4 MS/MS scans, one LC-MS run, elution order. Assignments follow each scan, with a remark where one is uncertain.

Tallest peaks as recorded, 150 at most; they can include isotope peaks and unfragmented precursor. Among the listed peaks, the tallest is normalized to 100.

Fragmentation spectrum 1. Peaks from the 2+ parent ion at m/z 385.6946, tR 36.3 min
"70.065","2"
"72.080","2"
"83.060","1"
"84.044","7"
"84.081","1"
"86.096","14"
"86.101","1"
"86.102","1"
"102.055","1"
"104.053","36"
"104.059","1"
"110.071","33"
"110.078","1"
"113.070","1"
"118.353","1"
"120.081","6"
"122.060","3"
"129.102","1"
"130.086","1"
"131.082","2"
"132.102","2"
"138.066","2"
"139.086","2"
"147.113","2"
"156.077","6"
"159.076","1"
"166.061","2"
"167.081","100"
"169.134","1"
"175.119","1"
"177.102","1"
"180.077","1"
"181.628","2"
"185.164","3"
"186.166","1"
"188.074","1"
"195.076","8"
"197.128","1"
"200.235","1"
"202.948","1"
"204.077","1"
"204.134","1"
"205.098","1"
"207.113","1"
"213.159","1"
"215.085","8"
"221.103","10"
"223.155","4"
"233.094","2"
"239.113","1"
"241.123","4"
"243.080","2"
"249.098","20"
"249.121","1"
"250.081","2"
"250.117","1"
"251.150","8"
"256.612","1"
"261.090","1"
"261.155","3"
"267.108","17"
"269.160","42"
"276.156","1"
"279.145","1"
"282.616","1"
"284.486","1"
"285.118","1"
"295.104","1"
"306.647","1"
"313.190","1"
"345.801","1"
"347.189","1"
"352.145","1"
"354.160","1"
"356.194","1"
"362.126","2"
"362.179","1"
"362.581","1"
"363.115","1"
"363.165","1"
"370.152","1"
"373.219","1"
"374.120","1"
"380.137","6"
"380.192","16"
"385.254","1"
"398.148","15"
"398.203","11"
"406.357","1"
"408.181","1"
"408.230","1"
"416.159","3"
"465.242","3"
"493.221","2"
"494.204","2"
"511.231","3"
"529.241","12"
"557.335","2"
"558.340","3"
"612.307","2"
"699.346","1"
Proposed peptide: ASFGFGGK
Confidence in the match: 0.75
Fragment assignments:
84.081: immonium K-NH3
120.081: immonium F
129.102: y1-H2O
130.086: y1-NH3
131.082: a2
147.113: y1
159.076: b2
204.134: y2
261.155: y3
363.165: b4
408.230: y4
465.242: y5
612.307: y6
699.346: y7

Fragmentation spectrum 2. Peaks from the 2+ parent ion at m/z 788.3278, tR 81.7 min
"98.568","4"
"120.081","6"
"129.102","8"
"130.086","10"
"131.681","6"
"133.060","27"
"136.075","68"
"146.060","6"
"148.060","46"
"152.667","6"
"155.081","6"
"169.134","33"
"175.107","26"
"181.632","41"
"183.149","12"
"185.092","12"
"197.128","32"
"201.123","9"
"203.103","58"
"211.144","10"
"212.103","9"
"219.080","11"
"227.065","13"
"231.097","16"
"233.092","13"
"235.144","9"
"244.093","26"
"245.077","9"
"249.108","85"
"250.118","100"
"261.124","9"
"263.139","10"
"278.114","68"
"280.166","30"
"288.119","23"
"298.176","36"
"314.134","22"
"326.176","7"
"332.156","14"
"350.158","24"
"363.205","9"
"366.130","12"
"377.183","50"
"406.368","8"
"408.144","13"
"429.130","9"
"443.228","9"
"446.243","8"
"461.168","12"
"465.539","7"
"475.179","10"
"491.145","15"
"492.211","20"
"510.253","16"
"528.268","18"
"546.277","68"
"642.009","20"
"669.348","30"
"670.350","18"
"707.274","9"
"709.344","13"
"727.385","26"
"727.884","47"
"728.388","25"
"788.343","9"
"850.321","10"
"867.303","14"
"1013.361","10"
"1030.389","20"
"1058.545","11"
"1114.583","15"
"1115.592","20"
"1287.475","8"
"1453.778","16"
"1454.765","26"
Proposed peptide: NYVDMDEYPVTTE
Confidence in the match: 0.99
Molecular formula: C68H98N14O27S
Cleavages seen: 8 of 12
Order not shown by the fragments: N1-Y2, M5-E7, P9-V10
Fragment assignments:
136.075: immonium Y
148.060: y1
169.134: internal-PV-CO
175.107: internal-TT-CO
185.092: internal-TT-H2O
197.128: internal-PV
201.123: internal-VT
203.103: internal-TT
227.065: internal-DE-H2O
231.097: y2-H2O
235.144: internal-YV-CO
245.077: internal-DE
249.108: y2
250.118: a2
261.124: internal-YP
263.139: internal-YV
278.114: b2
280.166: internal-PVT-H2O
298.176: internal-PVT
350.158: y3
377.183: b3
408.144: internal-DEY
461.168: internal-VDMD
475.179: b4-NH3
491.145: internal-DMDE
492.211: b4
528.268: y5-H2O
546.277: y5
709.344: y6
1013.361: b8-NH3
1030.389: b8

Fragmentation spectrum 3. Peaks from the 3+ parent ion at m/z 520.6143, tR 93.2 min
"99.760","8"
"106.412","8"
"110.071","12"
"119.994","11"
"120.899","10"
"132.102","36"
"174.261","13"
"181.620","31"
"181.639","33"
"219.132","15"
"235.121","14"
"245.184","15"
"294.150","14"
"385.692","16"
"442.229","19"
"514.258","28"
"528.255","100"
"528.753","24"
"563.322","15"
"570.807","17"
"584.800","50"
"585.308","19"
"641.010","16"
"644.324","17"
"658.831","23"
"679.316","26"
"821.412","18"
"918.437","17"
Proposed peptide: GDIHGAGAAAPHLFLL
Confidence in the match: 0.90
Molecular formula: C72H110N20O19
Cleavages seen: 6 of 15
Order not shown by the fragments: G1-A8, A9-P11
Fragment assignments:
110.071: immonium H
132.102: y1
235.121: internal-PH
245.184: y2
528.255: b12^2
528.753: b12^2 iso1
584.800: b13^2
679.316: b8
918.437: b11

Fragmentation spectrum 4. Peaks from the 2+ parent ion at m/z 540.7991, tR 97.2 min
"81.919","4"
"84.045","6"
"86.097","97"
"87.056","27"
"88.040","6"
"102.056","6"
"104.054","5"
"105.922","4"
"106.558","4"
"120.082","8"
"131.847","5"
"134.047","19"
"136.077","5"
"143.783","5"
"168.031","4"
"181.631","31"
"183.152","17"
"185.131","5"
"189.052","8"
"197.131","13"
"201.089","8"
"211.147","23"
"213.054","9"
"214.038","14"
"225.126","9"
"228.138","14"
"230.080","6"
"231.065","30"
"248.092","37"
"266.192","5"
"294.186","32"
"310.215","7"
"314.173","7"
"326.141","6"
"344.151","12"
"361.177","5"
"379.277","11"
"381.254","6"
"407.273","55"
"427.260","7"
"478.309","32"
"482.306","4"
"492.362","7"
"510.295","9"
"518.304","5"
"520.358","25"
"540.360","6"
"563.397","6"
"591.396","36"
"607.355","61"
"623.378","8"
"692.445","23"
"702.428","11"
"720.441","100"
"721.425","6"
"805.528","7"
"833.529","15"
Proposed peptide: IPPVLAELND
Confidence in the match: 0.99
Molecular formula: C49H81N11O16
Cleavages seen: 7 of 9
Order not shown by the fragments: I1-P2, P3-V4
Fragment assignments:
84.045: immonium E-H2O
86.097: immonium L/I
87.056: immonium N
88.040: immonium D
102.056: immonium E
134.047: y1
183.152: a2
185.131: internal-LA
197.131: internal-PV
201.089: internal-AE
211.147: b2
228.138: internal-LN
230.080: y2-H2O
231.065: y2-NH3
248.092: y2
294.186: internal-PPV
344.151: y3-NH3
361.177: y3
379.277: a4
381.254: internal-PVLA
407.273: b4
427.260: internal-LAEL
478.309: internal-PPVLA
492.362: a5
520.358: b5
563.397: a6
591.396: b6
607.355: internal-PPVLAE
692.445: a7
702.428: b7-H2O
720.441: b7
805.528: a8
833.529: b8

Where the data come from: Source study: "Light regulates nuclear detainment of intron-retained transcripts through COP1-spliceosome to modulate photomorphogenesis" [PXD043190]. This one is from Arabidopsis thaliana. Sample details: genotype: DCS2 overexpression (YFP tag); treatment: immunoprecipitation bait DCS2 (YFP tag). Protease for the digest: trypsin. Which instrument and fragmentation? Orbitrap Fusion and HCD.